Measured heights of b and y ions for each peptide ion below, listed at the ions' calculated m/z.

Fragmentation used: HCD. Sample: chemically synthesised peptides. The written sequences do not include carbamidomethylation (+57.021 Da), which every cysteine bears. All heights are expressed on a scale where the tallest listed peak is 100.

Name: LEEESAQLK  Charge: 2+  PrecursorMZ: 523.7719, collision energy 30
147.113,24 = y1+
243.134,53 = b2+
260.197,15 = y2+
372.177,7 = b3+
388.255,9 = y3+
459.293,8 = y4+
546.325,29 = y5+
675.367,26 = y6+
804.410,100 = y7+
900.431,7 = b8+
933.452,33 = y8+

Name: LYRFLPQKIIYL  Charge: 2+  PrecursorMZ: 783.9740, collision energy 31
132.102,1 = y1+
277.155,11 = b2+
295.165,20 = y2+
395.734,4 = b6++
408.249,3 = y3+
433.256,8 = b3+
459.763,3 = b7++
523.811,16 = b8++
580.353,100 = b9++
636.895,26 = b10++
649.428,2 = y5+
693.408,82 = b5+
718.427,5 = b11++
727.432,3 = y11++
790.461,4 = b6+
874.540,3 = y7+
918.520,64 = b7+
1046.615,37 = b8+
1159.699,17 = b9+
1272.783,6 = b10+

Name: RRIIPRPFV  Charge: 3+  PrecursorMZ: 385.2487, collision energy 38
118.086,26 = y1+
157.108,65 = b2++
213.650,17 = b3++
265.155,20 = y2+
270.192,90 = b4++
313.210,15 = b2+
318.719,15 = b5++
362.207,30 = y3+
396.769,4 = b6++
426.294,9 = b3+
518.309,12 = y4+
539.378,10 = b4+
615.361,100 = y5+
636.430,18 = b5+
728.445,12 = y6+
841.529,9 = y7+

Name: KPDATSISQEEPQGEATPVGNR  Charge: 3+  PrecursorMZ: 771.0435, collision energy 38
175.119,28 = y1+
226.155,4 = b2+
271.656,14 = y5++
346.183,22 = y3+
400.711,5 = b8++
445.252,7 = y4+
542.305,100 = y5+
563.286,14 = y11++
600.299,15 = b6+
642.309,7 = b12++
643.352,32 = y6+
713.383,15 = b7+
714.389,60 = y7+
843.432,23 = y8+
900.453,98 = y9+
928.473,8 = b9+
1028.512,21 = y10+
1057.516,7 = b10+
1125.565,45 = y11+
1186.559,15 = b11+

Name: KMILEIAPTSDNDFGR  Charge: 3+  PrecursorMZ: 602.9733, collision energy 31
175.119,2 = y1+
232.140,11 = y2+
373.227,11 = b3+
379.209,45 = y3+
486.311,14 = b4+
494.236,16 = y4+
504.723,96 = y9++
540.241,10 = y10++
608.279,55 = y5+
615.353,89 = b5+
723.306,36 = y6+
728.438,86 = b6+
799.475,93 = b7+
810.338,100 = y7+
911.385,72 = y8+
997.575,2 = b9+
1008.438,91 = y9+
1079.475,3 = y10+

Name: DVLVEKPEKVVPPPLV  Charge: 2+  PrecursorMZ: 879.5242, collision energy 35
215.103,31 = b2+
231.170,3 = y2+
328.187,48 = b3+
328.223,17 = y3+
425.276,86 = y4+
427.255,16 = b4+
522.329,100 = y5+
556.298,7 = b5+
601.879,1 = y11++
621.397,2 = y6+
667.390,1 = b12++
684.393,1 = b6+
715.916,2 = b13++
764.443,1 = b14++
772.477,1 = y14++
781.445,2 = b7+
977.603,1 = y9+
1038.583,2 = b9+
1074.656,3 = y10+
1137.651,8 = b10+
1202.751,1 = y11+
1236.720,20 = b11+
1331.793,1 = y12+
1333.773,2 = b12+
1430.825,1 = b13+

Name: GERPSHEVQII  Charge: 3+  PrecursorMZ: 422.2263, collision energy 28
132.102,26 = y1+
187.071,1 = b2+
245.186,3 = y2+
332.662,9 = b6++
343.172,3 = b3+
397.183,60 = b7++
446.717,54 = b8++
510.746,100 = b9++
527.257,1 = b5+
567.289,6 = b10++
664.316,8 = b6+
793.359,8 = b7+
892.427,13 = b8+
1020.486,4 = b9+

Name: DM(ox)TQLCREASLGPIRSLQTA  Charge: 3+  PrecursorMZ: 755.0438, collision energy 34
191.103,62 = y2+
263.070,81 = b2+
364.117,17 = b3+
443.261,8 = y8++
492.176,12 = b4+
561.239,15 = b9++
605.260,12 = b5+
607.349,9 = y12++
675.378,11 = y6+
738.334,8 = b13++
749.920,9 = y14++
788.462,11 = y7+
829.936,34 = y15++
885.515,75 = y8+
942.537,100 = y9+
950.507,27 = y17++
972.985,9 = b17++
1001.031,43 = y18++
1037.014,14 = b18++
1055.621,18 = y10+
1142.653,19 = y11+
1208.503,18 = b10+
1378.609,8 = b12+

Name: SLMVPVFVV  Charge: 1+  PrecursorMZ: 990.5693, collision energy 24
201.123,1 = b2+
332.164,14 = b3+
364.223,4 = y3+
431.232,15 = b4+
528.285,5 = b5+
560.344,100 = y5+
627.353,9 = b6+
659.413,7 = y6+
774.422,25 = b7+
790.453,3 = y7+
873.490,22 = b8+

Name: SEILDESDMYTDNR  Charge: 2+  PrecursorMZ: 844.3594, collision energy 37
175.119,35 = y1+
217.082,100 = b2+
289.162,74 = y2+
330.166,33 = b3+
404.189,8 = y3+
668.300,10 = y5+
799.340,34 = y6+
914.367,9 = y7+
1001.399,22 = y8+
1130.442,18 = y9+
1245.469,40 = y10+
1358.553,16 = y11+

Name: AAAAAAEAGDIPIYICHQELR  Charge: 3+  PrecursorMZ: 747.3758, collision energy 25
143.081,34 = b2+
175.119,4 = y1+
214.119,83 = b3+
285.156,84 = b4+
288.203,9 = y2+
356.193,72 = b5+
417.246,3 = y3+
427.230,30 = b6+
545.304,4 = y4+
556.273,32 = b7+
559.774,7 = y8++
616.316,3 = y9++
627.310,14 = b8+
664.843,87 = y10++
682.363,8 = y5+
684.331,3 = b9+
721.385,37 = y11++
778.898,13 = y12++
799.358,3 = b10+
807.409,99 = y13++
842.394,18 = y6+
842.927,86 = y14++
907.449,78 = y15++
942.967,100 = y16++
955.478,17 = y7+
978.486,63 = y17++
1014.004,21 = y18++
1049.523,10 = y19++
1118.541,13 = y8+
1231.625,3 = y9+
1328.678,60 = y10+